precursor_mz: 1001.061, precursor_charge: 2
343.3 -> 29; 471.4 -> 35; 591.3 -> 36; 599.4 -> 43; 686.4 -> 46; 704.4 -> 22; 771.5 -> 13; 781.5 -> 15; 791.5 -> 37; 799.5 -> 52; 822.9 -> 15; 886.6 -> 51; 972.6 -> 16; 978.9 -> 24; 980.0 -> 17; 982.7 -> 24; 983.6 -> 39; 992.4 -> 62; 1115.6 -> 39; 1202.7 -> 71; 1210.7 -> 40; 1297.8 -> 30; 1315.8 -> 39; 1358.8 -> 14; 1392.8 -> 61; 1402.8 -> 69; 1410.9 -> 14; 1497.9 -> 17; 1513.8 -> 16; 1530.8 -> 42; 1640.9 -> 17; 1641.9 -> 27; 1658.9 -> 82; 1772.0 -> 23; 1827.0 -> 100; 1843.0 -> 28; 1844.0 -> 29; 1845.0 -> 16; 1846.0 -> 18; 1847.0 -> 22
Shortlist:
1. (+229.16)-IQQSLSNPLSISLTDR (99%)
Mods: a TMT 6/10/11-plex tag on the N-terminus
Molecular formula: C83[13C]4H150N23[15N]O29
Matched intensity: 85%
Protein: Outer kinetochore KNL1 complex subunit KNL1 (KNL1, Q8NG31)
Organism: Homo sapiens
Stretches of unproven order: N7-L9, L13-D15
Peak labels:
ion	m/z
y(5)	591.3
y(6)	704.4
y(7)	791.5
y(10)	1115.6
y(11)	1202.7
y(12)	1315.8
y(13)	1402.8
y(14)	1530.8
y(15)	1658.9
b(1)	343.3
b(2)	471.4
b(3)	599.4
b(4)	686.4
b(5)	799.5
b(6)	886.6
b(9)	1210.7
b(10)	1297.8
b(11)	1410.9
b(12)	1497.9
b(15)	1827.0
y(14)-17	1513.8
y(15)-18	1640.9
y(15)-17	1641.9
b(5)-18	781.5
b(7)-18	982.7
b(7)-17	983.6
b(11)-18	1392.8
a(5)	771.5
a(7)	972.6
parent-18^2+	992.4

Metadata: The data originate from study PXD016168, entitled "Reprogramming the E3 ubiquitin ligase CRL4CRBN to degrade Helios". Derived from Homo sapiens. The sample: run type: fraction series; strain: Jurkat; material: cells; health: T-cell acute lymphoblastic leukemia cell line; time: 4 hours; tmt channels: vehicle (DMSO) x3, ALV1 1 µM, ALV2 1 µM; fraction: 8. Protease: trypsin. Fragment spectra were generated by CID and measured on Orbitrap Fusion Lumos. Fragment m/z values are accurate only to about 0.5.